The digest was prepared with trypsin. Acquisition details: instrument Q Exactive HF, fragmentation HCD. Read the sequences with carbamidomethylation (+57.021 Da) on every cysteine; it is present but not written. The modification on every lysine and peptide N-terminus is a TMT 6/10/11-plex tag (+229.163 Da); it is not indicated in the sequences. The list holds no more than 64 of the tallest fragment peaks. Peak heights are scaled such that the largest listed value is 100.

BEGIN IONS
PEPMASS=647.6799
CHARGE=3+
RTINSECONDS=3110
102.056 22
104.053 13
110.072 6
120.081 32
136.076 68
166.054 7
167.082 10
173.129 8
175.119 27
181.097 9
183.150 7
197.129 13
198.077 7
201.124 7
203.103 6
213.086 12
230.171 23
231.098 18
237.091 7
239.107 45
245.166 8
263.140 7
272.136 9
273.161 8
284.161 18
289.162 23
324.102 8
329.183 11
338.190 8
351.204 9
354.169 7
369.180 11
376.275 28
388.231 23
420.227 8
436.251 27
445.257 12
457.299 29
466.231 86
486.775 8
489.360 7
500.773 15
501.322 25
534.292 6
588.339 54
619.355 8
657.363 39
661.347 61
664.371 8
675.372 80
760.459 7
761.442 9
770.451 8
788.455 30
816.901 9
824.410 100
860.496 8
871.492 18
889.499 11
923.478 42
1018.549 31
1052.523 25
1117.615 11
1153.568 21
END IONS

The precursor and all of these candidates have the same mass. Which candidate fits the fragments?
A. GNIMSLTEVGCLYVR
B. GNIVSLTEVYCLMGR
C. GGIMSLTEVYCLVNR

C fits best. Matched b and y ions by option: 1 for A, 1 for B and 15 for C.

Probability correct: 99%
Peak labels: 824.410 = y6, 675.372 = b5, 136.076 = imm. Y, 661.347 = y5, 588.339 = b4, 923.478 = y7, 657.363 = b5-H2O, 1018.549 = b8, 788.455 = b6, 457.299 = b3, 175.119 = y1, 1052.523 = y8, 388.231 = y3, 289.162 = y2, 230.171 = intact tag, 102.056 = imm. E, 1153.568 = y9, 231.098 = int TE, 871.492 = b7-H2O, 104.053 = imm. M, 213.086 = int TE-H2O, 889.499 = b7, 1117.615 = b9, 272.136 = y2-NH3, 770.451 = b6-H2O, 324.102 = int YC, 173.129 = int SL-CO, 760.459 = a6, 263.140 = int VY, 201.124 = int SL, 203.103 = int TE-CO